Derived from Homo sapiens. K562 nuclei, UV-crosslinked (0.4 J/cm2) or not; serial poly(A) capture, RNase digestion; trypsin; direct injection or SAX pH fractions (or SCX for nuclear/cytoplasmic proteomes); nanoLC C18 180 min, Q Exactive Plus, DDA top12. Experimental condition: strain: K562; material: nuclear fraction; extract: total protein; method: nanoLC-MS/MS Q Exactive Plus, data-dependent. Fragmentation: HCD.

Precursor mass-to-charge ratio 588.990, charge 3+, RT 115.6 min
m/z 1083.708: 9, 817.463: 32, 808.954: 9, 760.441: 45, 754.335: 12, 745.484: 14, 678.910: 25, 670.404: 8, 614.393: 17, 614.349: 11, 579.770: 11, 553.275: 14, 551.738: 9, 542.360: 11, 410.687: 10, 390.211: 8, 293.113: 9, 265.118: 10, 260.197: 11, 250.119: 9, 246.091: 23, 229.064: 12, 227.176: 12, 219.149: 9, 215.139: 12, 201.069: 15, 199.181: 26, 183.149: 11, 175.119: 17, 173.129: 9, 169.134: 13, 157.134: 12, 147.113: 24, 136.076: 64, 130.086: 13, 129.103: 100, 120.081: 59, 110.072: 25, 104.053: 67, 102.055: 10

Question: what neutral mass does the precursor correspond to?
1763.948 Da, the result of (m/z minus 1.00728) times 3.

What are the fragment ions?
147.113  y1+
260.197  y2+
745.484  y7+
1083.708  y10+
542.360  y10++
614.393  y12++
678.910  y13++
760.441  y14++
817.463  y15++
246.091  b2+
129.103  y1-H2O+
130.086  y1-NH3+
808.954  y15-NH3++
229.064  b2-NH3+
215.139  int TL
265.118  int YE-CO
293.113  int YE
102.055  E immonium
104.053  M immonium
136.076  Y immonium

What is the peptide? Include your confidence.
MNYEGSPIKVTLATLK - 0.99

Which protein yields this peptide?
Nucleophosmin (NPM1, P06748), residues 65 to 80.